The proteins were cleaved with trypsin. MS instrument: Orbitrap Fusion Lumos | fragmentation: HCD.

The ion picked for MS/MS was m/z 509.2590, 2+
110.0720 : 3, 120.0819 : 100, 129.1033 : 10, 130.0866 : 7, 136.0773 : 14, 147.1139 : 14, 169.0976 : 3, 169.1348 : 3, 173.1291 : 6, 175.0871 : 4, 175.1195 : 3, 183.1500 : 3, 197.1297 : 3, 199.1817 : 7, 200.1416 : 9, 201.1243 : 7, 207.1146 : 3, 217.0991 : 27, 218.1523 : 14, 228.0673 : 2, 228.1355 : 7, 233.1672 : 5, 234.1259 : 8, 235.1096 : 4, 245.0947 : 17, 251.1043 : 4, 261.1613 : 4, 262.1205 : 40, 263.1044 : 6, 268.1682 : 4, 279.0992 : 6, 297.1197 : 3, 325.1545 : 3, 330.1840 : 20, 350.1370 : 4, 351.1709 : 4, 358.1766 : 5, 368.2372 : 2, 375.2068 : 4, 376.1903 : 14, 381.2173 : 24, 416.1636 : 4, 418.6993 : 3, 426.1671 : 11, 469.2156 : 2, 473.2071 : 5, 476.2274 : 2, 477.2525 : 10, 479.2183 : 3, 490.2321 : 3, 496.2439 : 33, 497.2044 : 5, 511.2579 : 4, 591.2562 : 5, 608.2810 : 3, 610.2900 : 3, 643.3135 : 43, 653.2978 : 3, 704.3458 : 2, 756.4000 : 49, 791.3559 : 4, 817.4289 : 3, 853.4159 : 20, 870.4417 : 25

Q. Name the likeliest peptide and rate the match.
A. FNLFDYAK (secure, 99%)

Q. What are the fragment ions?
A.
y1+	147.1139
y2+	218.1523
y3+	381.2173
y4+	496.2439
y5+	643.3135
y6+	756.4000
y7+	870.4417
b2+	262.1205
b3+	375.2068
y1-H2O+	129.1033
y1-NH3+	130.0866
y2-H2O+	200.1416
y2-NH3+	201.1243
y4-NH3+	479.2183
y7-NH3+	853.4159
b2-NH3+	245.0947
b3-NH3+	358.1766
a2+	234.1259
internal YA-CO	207.1146
internal NL	228.1355
internal LF-CO	233.1672
internal YA	235.1096
internal DY-CO	251.1043
internal LF	261.1613
internal FD	263.1044
internal DY	279.0992
internal DYA	350.1370
internal LFD	376.1903
internal FDY	426.1671
internal NLFD	490.2321
internal FDYA	497.2044
imm F	120.0819
imm Y	136.0773